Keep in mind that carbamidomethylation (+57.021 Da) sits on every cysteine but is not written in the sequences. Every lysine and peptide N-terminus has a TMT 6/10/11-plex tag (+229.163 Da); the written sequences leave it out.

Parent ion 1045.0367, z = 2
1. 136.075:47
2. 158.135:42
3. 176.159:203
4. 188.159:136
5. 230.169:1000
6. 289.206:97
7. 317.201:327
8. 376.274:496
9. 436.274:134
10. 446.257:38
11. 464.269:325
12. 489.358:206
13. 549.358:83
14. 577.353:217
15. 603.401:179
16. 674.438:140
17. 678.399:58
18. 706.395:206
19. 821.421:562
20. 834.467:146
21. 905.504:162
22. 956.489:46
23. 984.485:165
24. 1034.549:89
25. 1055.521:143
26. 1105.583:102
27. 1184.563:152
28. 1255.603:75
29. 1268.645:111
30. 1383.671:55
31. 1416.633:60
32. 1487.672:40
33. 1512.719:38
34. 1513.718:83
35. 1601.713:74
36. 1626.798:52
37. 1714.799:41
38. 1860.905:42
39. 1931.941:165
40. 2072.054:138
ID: SFLEDYAEACANLK (almost certain)
Mods: only the fixed ones
Molecular formula: C87[13C]8H147N19[15N]2O29S
Backbone bonds with an ion: 13 of 13
From protein: CS domain-containing protein (NEMVEDRAFT_v1g245344, A7SHP9)
Taxon: Nematostella vectensis
Peak annotations:
mz,ion
136.08,immonium Y
230.17,cleaved tag
289.21,a1
317.20,b1
376.27,y1
436.27,a2
446.26,b2-H2O
464.27,b2
489.36,y2
549.36,a3
577.35,b3
603.40,y3
674.44,y4
678.40,a4
706.40,b4
821.42,b5
834.47,y5
905.50,y6
956.49,a6
984.49,b6
1034.55,y7
1055.52,b7
1105.58,y8
1184.56,b8
1255.60,b9
1268.65,y9
1383.67,y10
1512.72,y11

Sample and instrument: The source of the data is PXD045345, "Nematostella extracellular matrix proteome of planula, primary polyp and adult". The sample material stems from Nematostella vectensis. Recorded for this sample: material: decellularized mesoglea (extracellular matrix). Proteins were proteolysed with trypsin. Run on Q Exactive.